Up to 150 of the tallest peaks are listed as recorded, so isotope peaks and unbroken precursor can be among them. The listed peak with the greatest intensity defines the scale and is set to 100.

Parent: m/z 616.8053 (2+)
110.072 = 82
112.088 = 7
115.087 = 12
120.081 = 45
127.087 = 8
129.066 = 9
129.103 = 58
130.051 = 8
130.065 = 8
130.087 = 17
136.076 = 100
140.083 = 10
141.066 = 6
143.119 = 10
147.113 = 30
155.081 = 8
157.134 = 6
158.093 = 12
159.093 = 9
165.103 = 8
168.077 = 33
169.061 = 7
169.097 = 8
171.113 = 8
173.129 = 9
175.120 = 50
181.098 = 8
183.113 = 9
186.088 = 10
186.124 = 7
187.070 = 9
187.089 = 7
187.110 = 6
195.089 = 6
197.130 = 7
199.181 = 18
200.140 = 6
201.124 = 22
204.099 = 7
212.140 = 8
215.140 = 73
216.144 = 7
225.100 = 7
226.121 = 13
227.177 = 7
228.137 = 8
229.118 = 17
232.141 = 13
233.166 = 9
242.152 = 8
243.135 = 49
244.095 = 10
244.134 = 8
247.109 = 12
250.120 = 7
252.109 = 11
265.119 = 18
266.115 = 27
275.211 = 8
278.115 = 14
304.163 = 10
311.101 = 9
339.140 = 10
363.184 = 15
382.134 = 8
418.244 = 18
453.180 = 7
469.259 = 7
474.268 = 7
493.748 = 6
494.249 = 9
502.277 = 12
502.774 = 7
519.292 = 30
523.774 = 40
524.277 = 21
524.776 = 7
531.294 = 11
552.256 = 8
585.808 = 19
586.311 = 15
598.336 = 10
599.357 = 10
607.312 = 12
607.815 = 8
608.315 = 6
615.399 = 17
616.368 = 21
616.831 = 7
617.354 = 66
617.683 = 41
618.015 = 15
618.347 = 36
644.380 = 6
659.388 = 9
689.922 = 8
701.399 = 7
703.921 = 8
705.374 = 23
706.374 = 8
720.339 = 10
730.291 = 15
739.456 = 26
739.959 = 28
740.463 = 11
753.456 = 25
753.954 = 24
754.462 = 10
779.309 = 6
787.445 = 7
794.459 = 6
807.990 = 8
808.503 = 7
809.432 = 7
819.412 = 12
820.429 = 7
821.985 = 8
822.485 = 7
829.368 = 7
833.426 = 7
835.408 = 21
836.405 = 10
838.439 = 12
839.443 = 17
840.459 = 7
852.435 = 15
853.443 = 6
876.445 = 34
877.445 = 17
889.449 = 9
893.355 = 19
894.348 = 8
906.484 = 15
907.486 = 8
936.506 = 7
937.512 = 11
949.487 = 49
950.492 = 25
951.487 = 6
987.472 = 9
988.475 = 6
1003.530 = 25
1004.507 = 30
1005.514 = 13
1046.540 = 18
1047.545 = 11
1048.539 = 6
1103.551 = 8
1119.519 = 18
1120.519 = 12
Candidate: IDQGNWTSVGR
Estimated confidence: 99%
PTMs: none; Elemental formula: C52H81N17O18; Mass error: +1.2 ppm; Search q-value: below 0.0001
Fragment ions: 112.088 [Imm-R-NH3] | 158.093 [y1-NH3] | 159.093 [Imm-W] | 175.120 [y1] | 201.124 [a2] | 229.118 [b2] | 232.141 [y2] | 418.244 [y4] | 493.748 [y9-H2O²⁺] | 519.292 [y5] | 705.374 [y6] | 706.374 [y6 iso1] | 819.412 [y7] | 876.445 [y8] | 877.445 [y8 iso1] | 987.472 [y9-NH3] | 988.475 [y9-NH3 iso1] | 1004.507 [y9] | 1005.514 [y9 iso1] | 1119.519 [y10] | 1120.519 [y10 iso1]

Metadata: Peptides were generated by digestion with trypsin. Method used for fragmentation: HCD.